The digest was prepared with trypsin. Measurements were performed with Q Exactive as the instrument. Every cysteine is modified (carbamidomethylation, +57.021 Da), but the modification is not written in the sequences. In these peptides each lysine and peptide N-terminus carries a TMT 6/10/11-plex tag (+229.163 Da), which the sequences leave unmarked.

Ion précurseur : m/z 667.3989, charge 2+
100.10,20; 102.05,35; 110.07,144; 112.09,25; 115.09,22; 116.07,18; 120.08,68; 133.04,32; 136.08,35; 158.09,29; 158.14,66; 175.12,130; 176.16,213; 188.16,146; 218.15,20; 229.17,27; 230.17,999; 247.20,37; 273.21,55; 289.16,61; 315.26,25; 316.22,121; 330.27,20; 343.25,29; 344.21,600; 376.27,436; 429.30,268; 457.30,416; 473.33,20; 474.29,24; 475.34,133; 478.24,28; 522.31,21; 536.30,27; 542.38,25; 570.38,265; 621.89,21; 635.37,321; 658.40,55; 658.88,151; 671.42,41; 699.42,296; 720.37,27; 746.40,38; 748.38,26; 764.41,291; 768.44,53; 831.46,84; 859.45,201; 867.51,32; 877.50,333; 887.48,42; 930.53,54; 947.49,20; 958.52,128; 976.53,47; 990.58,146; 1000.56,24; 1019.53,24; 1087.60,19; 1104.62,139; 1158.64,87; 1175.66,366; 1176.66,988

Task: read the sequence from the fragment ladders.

The precursor's neutral mass is 1332.783 Da, given m/z 667.3989 and charge 2+.

y ions: C-terminus first, starting mass water plus a proton (19.018):
y1 376.27: +357.25 = K(+229.16)
y2 475.34: +99.07 = V
y3 635.37: +160.03 = C(+57.02)
y4 764.41: +129.04 = E
y5 877.50: +113.09 = L/I
y6 990.58: +113.08 = L/I
From the last y ion up to MH+: 343.21 = N with the terminal +229.16

Stepping through the b ions from the N-terminus, beginning from a proton (1.007):
b1 344.21: +343.20 = N with the terminal +229.16
b2 457.30: +113.09 = L/I
b3 570.38: +113.08 = L/I
b4 699.42: +129.04 = E
b5 859.45: +160.03 = C(+57.02)
b6 958.52: +99.07 = V
Beyond the last b ion, up to the whole peptide (MH+, less water): 357.26 = K(+229.16)

The peptide assignment is NILECVK, for which the calculated mass is 1332.784 Da. These steps cannot tell L from I.

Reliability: 99%
Fragment matches: 376.27 = y1; 475.34 = y2; 635.37 = y3; 764.41 = y4; 877.50 = y5; 990.58 = y6; 344.21 = b1; 457.30 = b2; 570.38 = b3; 699.42 = b4; 859.45 = b5; 958.52 = b6; 746.40 = y4-H2O; 316.22 = a1; 429.30 = a2; 542.38 = a3; 671.42 = a4; 831.46 = a5; 930.53 = a6; 658.40 = precursor-H2O^2; 658.88 = precursor-NH3^2; 102.05 = immonium E; 133.04 = immonium C(cam); 230.17 = intact tag